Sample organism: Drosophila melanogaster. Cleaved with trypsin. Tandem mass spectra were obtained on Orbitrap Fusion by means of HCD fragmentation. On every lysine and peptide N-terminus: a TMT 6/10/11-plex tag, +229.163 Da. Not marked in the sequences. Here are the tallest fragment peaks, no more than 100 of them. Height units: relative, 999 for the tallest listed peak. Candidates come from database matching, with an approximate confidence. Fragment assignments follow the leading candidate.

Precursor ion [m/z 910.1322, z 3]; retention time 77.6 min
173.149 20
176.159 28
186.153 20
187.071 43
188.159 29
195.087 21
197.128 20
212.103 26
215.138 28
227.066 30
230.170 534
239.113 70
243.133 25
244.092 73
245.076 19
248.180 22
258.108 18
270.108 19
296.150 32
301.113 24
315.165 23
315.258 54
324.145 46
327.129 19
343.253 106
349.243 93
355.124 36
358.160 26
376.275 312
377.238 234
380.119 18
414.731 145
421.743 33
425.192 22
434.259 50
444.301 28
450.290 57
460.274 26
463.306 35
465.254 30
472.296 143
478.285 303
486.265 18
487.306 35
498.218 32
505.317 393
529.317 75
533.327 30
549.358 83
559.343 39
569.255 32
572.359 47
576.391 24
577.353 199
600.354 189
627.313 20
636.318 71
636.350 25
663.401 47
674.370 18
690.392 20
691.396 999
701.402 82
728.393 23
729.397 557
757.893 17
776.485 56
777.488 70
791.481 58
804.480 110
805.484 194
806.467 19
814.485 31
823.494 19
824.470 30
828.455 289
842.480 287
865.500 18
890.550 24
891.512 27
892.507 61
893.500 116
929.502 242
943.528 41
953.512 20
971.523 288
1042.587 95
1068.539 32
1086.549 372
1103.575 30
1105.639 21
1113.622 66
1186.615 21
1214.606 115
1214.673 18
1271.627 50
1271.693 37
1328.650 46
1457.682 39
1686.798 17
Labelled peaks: 187.071 [internal EG]; 197.128 [internal LT-H2O]; 215.138 [internal LT]; 227.066 [internal ED-H2O]; 230.170 [whole tag]; 239.113 [internal TH]; 243.133 [internal EL]; 244.092 [internal DQ]; 245.076 [internal ED]; 258.108 [internal EGA]; 296.150 [internal HW-CO]; 301.113 [internal DQG]; 315.258 [a1]; 324.145 [internal HW]; 343.253 [b1]; 358.160 [internal LED]; 376.275 [y1]; 414.731 [y4++]; 425.192 [internal THW]; 444.301 [a2]; 465.254 [y5++]; 472.296 [b2]; 487.306 [y2-H2O]; 505.317 [y2]; 529.317 [b3]; 572.359 [a4]; 600.354 [b4]; 636.350 [y9++]; 674.370 [y3-NH3]; 691.396 [y3]; 701.402 [a5]; 729.397 [b5]; 757.893 [y12++]; 814.485 [a6]; 824.470 [b6-H2O]; 828.455 [y4]; 842.480 [b6]; 929.502 [y5]; 943.528 [a7]; 953.512 [b7-H2O]; 971.523 [b7]; 1042.587 [y6]; 1068.539 [b8-H2O]; 1086.549 [b8]; 1113.622 [y7]; 1186.615 [a9]; 1214.606 [b9]; 1214.673 [y8]; 1271.627 [b10]; 1271.693 [y9]; 1328.650 [b11]; 1457.682 [b12]; 1686.798 [b15]
Putative IDs:
  LEGAELEDQGGEGTALTHWEK (very high)
Calculated mass: 2727.3757 Da; Mass error: -0.4 ppm; Species: Drosophila melanogaster; Measured neutral mass: 2727.375 Da; Order not shown by the fragments: none